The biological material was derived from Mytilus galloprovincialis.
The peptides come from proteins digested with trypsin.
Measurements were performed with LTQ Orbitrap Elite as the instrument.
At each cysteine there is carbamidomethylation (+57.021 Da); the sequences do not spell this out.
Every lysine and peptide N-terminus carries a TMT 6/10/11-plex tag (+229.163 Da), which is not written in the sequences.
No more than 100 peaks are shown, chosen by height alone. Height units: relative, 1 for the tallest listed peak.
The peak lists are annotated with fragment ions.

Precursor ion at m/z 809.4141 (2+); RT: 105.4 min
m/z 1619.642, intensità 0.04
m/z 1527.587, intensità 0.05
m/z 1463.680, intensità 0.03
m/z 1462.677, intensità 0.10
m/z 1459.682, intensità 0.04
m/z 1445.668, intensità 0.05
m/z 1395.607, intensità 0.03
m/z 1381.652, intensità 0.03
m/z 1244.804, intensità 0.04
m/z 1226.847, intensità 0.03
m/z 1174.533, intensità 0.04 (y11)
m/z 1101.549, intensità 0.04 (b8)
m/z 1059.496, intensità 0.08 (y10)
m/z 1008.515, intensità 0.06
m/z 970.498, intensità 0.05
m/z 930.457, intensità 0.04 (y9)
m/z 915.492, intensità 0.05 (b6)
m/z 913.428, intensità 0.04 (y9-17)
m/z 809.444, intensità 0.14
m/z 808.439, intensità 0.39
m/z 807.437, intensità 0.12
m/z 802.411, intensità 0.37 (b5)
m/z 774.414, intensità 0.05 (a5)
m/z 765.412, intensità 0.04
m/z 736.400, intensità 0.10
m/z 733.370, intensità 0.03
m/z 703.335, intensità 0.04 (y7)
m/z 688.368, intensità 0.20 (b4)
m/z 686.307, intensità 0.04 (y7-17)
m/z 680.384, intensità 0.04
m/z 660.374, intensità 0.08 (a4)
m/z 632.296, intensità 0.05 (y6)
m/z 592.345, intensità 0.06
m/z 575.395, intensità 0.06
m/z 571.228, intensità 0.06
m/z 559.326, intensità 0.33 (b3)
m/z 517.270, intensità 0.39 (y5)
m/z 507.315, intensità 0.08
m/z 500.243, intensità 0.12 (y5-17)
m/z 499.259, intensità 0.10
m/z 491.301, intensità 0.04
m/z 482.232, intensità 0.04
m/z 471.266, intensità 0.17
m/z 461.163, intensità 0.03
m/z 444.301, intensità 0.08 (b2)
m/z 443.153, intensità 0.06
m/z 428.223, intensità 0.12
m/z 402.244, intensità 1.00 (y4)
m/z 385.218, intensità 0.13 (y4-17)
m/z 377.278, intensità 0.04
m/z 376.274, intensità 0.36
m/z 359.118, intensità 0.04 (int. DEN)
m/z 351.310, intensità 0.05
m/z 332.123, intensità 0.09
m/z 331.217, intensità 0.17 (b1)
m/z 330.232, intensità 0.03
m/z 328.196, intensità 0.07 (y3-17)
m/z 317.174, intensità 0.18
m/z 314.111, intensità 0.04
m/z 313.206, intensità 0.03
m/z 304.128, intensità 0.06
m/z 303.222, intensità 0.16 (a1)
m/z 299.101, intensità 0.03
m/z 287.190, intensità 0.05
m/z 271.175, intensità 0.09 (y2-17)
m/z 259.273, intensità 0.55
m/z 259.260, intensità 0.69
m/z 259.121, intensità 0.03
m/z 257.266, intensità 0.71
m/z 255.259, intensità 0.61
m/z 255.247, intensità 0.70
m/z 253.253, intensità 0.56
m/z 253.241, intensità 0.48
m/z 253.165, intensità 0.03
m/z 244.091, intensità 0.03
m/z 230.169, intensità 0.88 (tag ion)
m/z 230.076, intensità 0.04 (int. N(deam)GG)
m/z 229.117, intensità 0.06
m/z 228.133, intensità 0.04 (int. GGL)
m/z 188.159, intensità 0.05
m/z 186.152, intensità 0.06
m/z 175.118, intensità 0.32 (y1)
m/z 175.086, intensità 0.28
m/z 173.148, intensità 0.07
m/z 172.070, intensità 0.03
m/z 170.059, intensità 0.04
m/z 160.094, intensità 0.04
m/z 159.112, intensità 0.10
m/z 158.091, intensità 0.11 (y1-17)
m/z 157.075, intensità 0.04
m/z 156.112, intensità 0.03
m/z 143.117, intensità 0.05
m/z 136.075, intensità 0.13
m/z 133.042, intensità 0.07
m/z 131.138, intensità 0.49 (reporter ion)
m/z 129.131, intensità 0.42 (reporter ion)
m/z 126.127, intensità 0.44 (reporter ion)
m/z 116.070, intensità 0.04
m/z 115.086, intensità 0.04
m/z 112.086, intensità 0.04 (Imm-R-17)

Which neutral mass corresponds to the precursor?
1616.814 Da, obtained as 2 × (m/z − 1.00728).

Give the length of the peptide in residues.
A total of 13 residues.

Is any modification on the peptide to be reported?
Yes. To report: deamidation on N9.

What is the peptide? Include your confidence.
{"TLDENIADN(deam)GGLR": 0.99}

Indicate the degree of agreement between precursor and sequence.
The calculated m/z comes out at 809.4177, for an error of -4.5 ppm.

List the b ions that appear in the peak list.
b1, b2, b3, b4, b5, b6 and b8.

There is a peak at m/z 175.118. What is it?
m/z 175.118 is labelled y1, which refers to the last residue (R), charge 1+.

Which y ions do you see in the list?
y1, y4, y5, y6, y7, y9, y10 and y11.